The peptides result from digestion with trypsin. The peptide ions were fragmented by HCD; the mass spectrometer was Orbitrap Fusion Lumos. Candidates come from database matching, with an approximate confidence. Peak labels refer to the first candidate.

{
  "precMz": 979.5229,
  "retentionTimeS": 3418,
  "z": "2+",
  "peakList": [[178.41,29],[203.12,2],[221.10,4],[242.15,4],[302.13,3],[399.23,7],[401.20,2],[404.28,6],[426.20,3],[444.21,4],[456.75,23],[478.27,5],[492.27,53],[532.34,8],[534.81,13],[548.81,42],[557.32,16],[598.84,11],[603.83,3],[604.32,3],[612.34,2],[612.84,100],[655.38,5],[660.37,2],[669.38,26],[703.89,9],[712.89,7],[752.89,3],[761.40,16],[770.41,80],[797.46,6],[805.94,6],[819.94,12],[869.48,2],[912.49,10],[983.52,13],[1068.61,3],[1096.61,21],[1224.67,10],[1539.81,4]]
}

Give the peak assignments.
221.10 y2 +MA, 404.28 b1 +(+304.21)-V, 532.34 b2 +Q, 797.46 b4 +HQ, 912.49 b5 +D, 983.52 b6 +A, 1096.61 b7 +L, 548.81 b7 2+, 1224.67 b8 +Q, 612.84 b8 2+, 669.38 b9 2+ +I, 712.89 b10 2+ +S, 1539.81 b11 +D, 770.41 b11 2+, 819.94 b12 2+ +V, 869.48 b13 2+ +V, 603.83 b8-H2O 2+, 604.32 b8-NH3 2+, 660.37 b9-H2O 2+, 703.89 b10-H2O 2+, 761.40 b11-H2O 2+, 1068.61 a7, 242.15 internal-LQ, 302.13 internal-SDV, 401.20 internal-SDVV, 444.21 internal-QISD

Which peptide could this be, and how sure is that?
(+304.21)-VQHQDALQISDVVMA
Confidence: 0.99

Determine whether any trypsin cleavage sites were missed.
Zero missed sites.

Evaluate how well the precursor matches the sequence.
A theoretical m/z of 979.5205 puts the error at +2.5 ppm.

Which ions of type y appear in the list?
y2.

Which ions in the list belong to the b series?
b1, b2, b4, b5, b6, b7, b8, b9, b10, b11, b12 and b13.